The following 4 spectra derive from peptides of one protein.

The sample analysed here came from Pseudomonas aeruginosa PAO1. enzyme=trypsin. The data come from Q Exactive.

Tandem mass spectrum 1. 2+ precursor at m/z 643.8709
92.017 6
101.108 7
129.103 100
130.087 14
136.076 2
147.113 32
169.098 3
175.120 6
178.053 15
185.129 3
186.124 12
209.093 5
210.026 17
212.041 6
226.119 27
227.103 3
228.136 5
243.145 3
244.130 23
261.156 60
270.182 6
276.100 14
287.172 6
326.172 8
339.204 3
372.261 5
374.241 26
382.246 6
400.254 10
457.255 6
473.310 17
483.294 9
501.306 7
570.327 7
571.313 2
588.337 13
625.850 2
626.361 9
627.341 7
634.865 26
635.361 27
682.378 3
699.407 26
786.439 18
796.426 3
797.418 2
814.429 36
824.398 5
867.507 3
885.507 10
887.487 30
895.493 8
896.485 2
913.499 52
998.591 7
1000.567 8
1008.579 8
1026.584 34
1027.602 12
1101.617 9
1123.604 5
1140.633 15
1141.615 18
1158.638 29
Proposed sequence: KGTLTSPEVLNK (confidence 0.99)
Annotated peaks:
- a1, 101.108
- y1-18, 129.103
- y1-17, 130.087
- y1, 147.113
- b2-17, 169.098
- b2, 186.124
- int PE-18, 209.093
- int PE, 227.103
- int LN, 228.136
- y2-18, 243.145
- y2-17, 244.130
- y2, 261.156
- b3, 287.172
- int PEV, 326.172
- a4, 372.261
- y3, 374.241
- b4-18, 382.246
- b4, 400.254
- b9(2+), 457.255
- y4, 473.310
- b5-18, 483.294
- b5, 501.306
- b6-18, 570.327
- b6-17, 571.313
- b6, 588.337
- p-18(2+), 634.865
- p-17(2+), 635.361
- y6-17, 682.378
- y6, 699.407
- y7, 786.439
- b8-18, 796.426
- b8, 814.429
- a9, 885.507
- y8, 887.487
- b9-18, 895.493
- b9, 913.499
- a10, 998.591
- y9, 1000.567
- b10-18, 1008.579
- b10, 1026.584
- y10, 1101.617
- b11-17, 1123.604
- b11, 1140.633
- y11-17, 1141.615
- y11, 1158.638

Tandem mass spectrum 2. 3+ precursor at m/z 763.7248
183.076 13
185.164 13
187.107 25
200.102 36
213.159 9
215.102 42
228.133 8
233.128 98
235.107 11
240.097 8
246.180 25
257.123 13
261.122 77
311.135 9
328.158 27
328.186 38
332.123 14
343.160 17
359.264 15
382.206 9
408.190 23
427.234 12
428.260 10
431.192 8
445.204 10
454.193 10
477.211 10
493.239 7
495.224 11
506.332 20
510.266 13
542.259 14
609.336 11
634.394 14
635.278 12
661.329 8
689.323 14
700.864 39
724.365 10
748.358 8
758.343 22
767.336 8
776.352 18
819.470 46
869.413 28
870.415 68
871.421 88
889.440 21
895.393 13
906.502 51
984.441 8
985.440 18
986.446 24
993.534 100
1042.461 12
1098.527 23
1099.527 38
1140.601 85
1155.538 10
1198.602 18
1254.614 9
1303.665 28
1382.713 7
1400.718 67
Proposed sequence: AQQVDFSIPYFSSGQQFIVK (confidence 0.99)
Annotated peaks:
- b2-17, 183.076
- int IV-28, 185.164
- int VD-28, 187.107
- b2, 200.102
- int IV, 213.159
- int VD, 215.102
- int QV, 228.133
- int PY-28, 233.128
- int FS, 235.107
- y2, 246.180
- int QQ, 257.123
- int PY, 261.122
- b3-17, 311.135
- b3, 328.158
- int QVD, 343.160
- y3, 359.264
- int PYF, 408.190
- b4, 427.234
- int PYFS, 495.224
- y4, 506.332
- b5, 542.259
- y5, 634.394
- a6, 661.329
- b6, 689.323
- y12(2+), 700.864
- a7, 748.358
- b7-18, 758.343
- b7, 776.352
- y7, 819.470
- b8-18, 871.421
- b8, 889.440
- y8, 906.502
- y9, 993.534
- y10, 1140.601
- y11, 1303.665
- y12-18, 1382.713
- y12, 1400.718

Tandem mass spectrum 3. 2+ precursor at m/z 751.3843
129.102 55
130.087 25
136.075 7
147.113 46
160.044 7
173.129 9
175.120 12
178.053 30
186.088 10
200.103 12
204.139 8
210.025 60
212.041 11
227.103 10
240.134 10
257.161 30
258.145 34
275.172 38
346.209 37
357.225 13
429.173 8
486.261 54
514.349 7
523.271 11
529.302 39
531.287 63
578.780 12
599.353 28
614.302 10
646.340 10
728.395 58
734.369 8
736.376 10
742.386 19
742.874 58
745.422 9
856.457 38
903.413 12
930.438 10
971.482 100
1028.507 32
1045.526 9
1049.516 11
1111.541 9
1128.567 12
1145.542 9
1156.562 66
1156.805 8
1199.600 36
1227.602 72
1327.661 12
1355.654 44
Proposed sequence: SLRELEQDGQAQK (confidence 0.99)
Annotated peaks:
- y1-18, 129.102
- y1-17, 130.087
- y1, 147.113
- a2, 173.129
- int GQ, 186.088
- int QA, 200.103
- y2-18, 257.161
- y2-17, 258.145
- y2, 275.172
- y3, 346.209
- b3, 357.225
- int QDGQ, 429.173
- b4, 486.261
- y5, 531.287
- b10(2+), 578.780
- b5, 599.353
- b11(2+), 614.302
- b6, 728.395
- p-18(2+), 742.386
- p-17(2+), 742.874
- b7, 856.457
- y8, 903.413
- b8, 971.482
- b9, 1028.507
- a10, 1128.567
- y10, 1145.542
- b10, 1156.562
- a11, 1199.600
- b11, 1227.602
- a12, 1327.661
- b12, 1355.654

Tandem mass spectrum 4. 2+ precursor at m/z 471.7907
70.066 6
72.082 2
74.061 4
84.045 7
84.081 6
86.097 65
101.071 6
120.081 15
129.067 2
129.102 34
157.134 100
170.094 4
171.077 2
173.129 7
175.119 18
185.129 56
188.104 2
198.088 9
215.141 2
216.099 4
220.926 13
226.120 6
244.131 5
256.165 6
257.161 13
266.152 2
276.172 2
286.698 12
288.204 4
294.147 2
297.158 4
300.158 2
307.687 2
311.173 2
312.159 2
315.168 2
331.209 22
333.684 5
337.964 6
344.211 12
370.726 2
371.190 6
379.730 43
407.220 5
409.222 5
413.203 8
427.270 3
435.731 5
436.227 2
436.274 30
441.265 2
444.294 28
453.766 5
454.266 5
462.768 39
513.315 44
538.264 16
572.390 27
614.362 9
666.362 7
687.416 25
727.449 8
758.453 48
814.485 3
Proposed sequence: ALADKLGVR (confidence 0.99)
Annotated peaks:
- immonium V, 72.082
- immonium K-17, 84.081
- immonium L/I, 86.097
- a2, 157.134
- y1, 175.119
- b2, 185.129
- int DK, 244.131
- b3, 256.165
- y2-17, 257.161
- y5(2+), 286.698
- int LAD, 300.158
- int ADK, 315.168
- y3, 331.209
- y6(2+), 344.211
- y7-18(2+), 370.726
- b4, 371.190
- y7(2+), 379.730
- y4-17, 427.270
- y8(2+), 436.274
- y4, 444.294
- y5, 572.390
- y6, 687.416
- y7, 758.453

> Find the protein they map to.
Probable binding protein component of ABC transporter (PA2204, Q9I1R3).

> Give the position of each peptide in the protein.
ALADKLGVR (64-72), AQQVDFSIPYFSSGQQFIVK (106-125), KGTLTSPEVLNK (126-137), SLRELEQDGQAQK (232-244).

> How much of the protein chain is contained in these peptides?
The peptides include 54 of the 268 residues of the protein (20%).